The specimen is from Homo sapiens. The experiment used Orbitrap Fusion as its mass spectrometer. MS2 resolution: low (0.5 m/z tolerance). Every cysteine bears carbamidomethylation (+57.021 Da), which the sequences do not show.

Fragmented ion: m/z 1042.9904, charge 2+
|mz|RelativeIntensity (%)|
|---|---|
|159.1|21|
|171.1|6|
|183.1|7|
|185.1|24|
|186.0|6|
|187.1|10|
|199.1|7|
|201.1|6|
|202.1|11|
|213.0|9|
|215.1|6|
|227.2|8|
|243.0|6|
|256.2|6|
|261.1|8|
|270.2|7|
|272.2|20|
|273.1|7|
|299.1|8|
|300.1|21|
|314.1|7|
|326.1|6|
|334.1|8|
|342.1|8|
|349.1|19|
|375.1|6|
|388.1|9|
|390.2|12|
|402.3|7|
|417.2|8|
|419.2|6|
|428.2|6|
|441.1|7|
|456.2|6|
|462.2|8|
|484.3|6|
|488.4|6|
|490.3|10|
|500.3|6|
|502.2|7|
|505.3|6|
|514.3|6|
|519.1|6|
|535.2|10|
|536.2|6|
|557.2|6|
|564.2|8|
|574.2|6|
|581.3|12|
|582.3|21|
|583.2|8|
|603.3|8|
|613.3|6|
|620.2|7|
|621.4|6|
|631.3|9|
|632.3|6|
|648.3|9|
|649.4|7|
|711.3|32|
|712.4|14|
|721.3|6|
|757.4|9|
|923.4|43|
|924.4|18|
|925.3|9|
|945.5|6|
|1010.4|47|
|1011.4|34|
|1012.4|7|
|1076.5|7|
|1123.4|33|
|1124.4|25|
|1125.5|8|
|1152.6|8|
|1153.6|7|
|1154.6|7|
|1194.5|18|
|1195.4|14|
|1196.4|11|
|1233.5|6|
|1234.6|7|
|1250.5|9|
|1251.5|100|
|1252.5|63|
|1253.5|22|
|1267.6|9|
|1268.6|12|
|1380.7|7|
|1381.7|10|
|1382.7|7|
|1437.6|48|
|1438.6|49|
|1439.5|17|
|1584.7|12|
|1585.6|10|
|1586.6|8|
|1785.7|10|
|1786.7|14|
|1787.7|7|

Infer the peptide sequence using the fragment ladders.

Neutral mass 2083.966 Da (precursor m/z 1042.9904, 2+).

y series (read from the C-terminus; start 19.018, water plus a proton):
y? 185.1: +166.1 = a gap that this step does not resolve
y? 256.2: +71.1 = A
y? 419.2: +163.0 = Y
y? 582.3: +163.1 = Y
y? 711.3: +129.0 = E
y? 923.4: +212.1 = a gap consistent with D + P, or L/I + V
y? 1010.4: +87.0 = S
y? 1123.4: +113.0 = L/I
y? 1194.5: +71.1 = A
y? 1251.5: +57.0 = G
y? 1437.6: +186.1 = W
y? 1584.7: +147.1 = F
y? 1785.7: +201.0 = a gap consistent with N + S
Interval from the last y ion to the full peptide (MH+): 299.3 = a gap consistent with L/I + W

b ions in order from the N-terminus, measured from a proton (1.007):
b2 300.1: +299.1 = a gap consistent with L/I + W
b? 648.3: +348.2 = a gap that this step does not resolve

Putting the steps together: [299.1 Da][201.0 Da]FWGALS[212.1 Da]EYYA[166.1 Da]. This is not a full sequence. Any L could be I.

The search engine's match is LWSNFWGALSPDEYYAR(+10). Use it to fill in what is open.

299.1 = LW (calculated 299.163)
201.0 = SN (calculated 201.075)
212.1 = PD (calculated 212.080)
166.1 = R(+10) (calculated 166.109)
The whole peptide comes to 2083.967 Da, against 2083.966 measured.

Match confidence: 0.99
Explained peaks:
ion	m/z
y1	185.1
y2	256.2
y3	419.2
y4	582.3
y5	711.3
y7	923.4
y8	1010.4
y9	1123.4
y10	1194.5
y11	1251.5
y12	1437.6
y13	1584.7
y15	1785.7
b2	300.1
b5	648.3
y4-H2O	564.2
y11-H2O	1233.5
y11-NH3	1234.6
b4-NH3	484.3
b5-NH3	631.3
b8-NH3	945.5
a2	272.2
a5	620.2
imm. W	159.1
y4 isotope	583.2
y5 isotope	712.4
y7 isotope	924.4
y8 isotope	1011.4
y9 isotope	1124.4
y10 isotope	1195.4
y11 isotope	1252.5
y12 isotope	1438.6
y13 isotope	1585.6